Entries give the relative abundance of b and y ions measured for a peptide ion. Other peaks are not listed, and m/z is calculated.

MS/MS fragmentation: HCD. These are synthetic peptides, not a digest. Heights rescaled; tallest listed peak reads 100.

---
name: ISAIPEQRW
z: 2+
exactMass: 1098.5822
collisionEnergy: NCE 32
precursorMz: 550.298
x: [201.12, 272.16, 358.18, 385.24, 489.26, 618.30, 715.35, 828.44, 899.47, 986.51]
ab: [5, 14, 10, 2, 9, 3, 100, 6, 12, 13]
label: ["b(2)", "b(3)", "y(5)(2+)", "b(4)", "y(3)", "y(4)", "y(5)", "y(6)", "y(7)", "y(8)"]

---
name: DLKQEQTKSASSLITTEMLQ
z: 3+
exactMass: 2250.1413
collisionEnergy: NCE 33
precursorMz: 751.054
x: [147.08, 229.12, 243.14, 260.16, 357.21, 391.20, 485.27, 486.26, 614.31, 652.33, 708.87, 742.37, 765.41, 815.94, 843.42, 866.46, 930.98, 971.52, 996.50]
ab: [100, 6, 6, 33, 2, 3, 4, 1, 5, 5, 16, 6, 7, 3, 4, 2, 3, 3, 2]
label: ["y(1)", "b(2)", "b(4)(2+)", "y(2)", "b(3)", "y(3)", "b(4)", "b(8)(2+)", "b(5)", "b(12)(2+)", "b(13)(2+)", "b(6)", "b(14)(2+)", "b(15)(2+)", "b(7)", "b(16)(2+)", "b(17)(2+)", "b(8)", "b(18)(2+)"]

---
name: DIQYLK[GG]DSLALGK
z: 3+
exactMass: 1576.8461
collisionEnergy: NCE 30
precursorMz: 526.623
x: [147.11, 204.13, 229.12, 317.22, 357.18, 388.26, 473.27, 501.34, 520.24, 529.81, 588.37, 611.35, 631.32, 633.32, 675.37, 703.40, 945.54, 1058.62]
ab: [25, 90, 64, 51, 58, 67, 63, 22, 23, 55, 47, 56, 7, 9, 15, 100, 37, 17]
label: ["y(1)", "y(2)", "b(2)", "y(3)", "b(3)", "y(4)", "y(8)(2+)", "y(5)", "b(4)", "y(9)(2+)", "y(6)", "y(10)(2+)", "b(10)(2+)", "b(5)", "y(11)(2+)", "y(7)", "y(8)", "y(9)"]

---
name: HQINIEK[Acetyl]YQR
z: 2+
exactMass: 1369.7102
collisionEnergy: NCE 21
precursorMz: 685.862
x: [175.12, 266.12, 303.18, 379.21, 466.24, 493.25, 606.34, 617.33, 636.35, 735.38, 765.39, 878.47, 905.48, 992.52, 1068.55, 1105.60, 1196.61, 1233.66]
ab: [7, 100, 5, 28, 8, 7, 13, 49, 15, 11, 26, 10, 5, 39, 2, 100, 4, 26]
label: ["y(1)", "b(2)", "y(2)", "b(3)", "y(3)", "b(4)", "b(5)", "y(9)(2+)", "y(4)", "b(6)", "y(5)", "y(6)", "b(7)", "y(7)", "b(8)", "y(8)", "b(9)", "y(9)"]